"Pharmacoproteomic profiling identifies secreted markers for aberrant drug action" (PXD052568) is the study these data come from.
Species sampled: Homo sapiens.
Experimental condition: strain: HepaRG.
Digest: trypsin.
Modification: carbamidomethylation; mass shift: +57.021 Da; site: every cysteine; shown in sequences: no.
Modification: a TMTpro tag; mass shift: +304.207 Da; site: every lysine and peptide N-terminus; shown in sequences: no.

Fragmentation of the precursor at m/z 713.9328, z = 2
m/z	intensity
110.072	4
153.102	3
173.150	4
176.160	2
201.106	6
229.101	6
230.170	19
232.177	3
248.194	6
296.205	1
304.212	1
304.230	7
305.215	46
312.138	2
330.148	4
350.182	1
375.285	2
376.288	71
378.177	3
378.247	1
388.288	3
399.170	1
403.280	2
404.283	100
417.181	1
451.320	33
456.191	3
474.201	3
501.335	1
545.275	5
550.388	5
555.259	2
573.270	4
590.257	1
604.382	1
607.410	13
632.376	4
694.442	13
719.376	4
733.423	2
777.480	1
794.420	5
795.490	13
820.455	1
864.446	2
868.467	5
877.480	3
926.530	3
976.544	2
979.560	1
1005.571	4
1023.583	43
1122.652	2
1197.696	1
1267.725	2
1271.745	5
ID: VPMTSGVK
Probability: 0.99
Close rivals: none found
Chemical formula: C51[13C]14H113N11[15N]4O17S; Mass error: -0.0 ppm; Intensity explained: 79%; Protein match: Sarcoplasmic/endoplasmic reticulum calcium ATPase 2 (ATP2A2, P16615); Taxon: Homo sapiens; Neutral mass: 1425.851 Da
Ion assignments: internal-PM-CO at 201.106, internal-PM at 229.101, intact tag at 305.215, internal-PMT-H2O at 312.138, internal-PMT at 330.148, a1 at 376.288, b1 at 404.283, internal-PMTS at 417.181, y1 at 451.320, internal-PMTSG at 474.201, b2 at 501.335, y2 at 550.388, internal-PMTSGV at 573.270, a3 at 604.382, y3 at 607.410, b3 at 632.376, y4 at 694.442, b4 at 733.423, y5-H2O at 777.480, y5 at 795.490, b5 at 820.455, b6 at 877.480, y6 at 926.530, b7 at 976.544, y7-H2O at 1005.571, y7 at 1023.583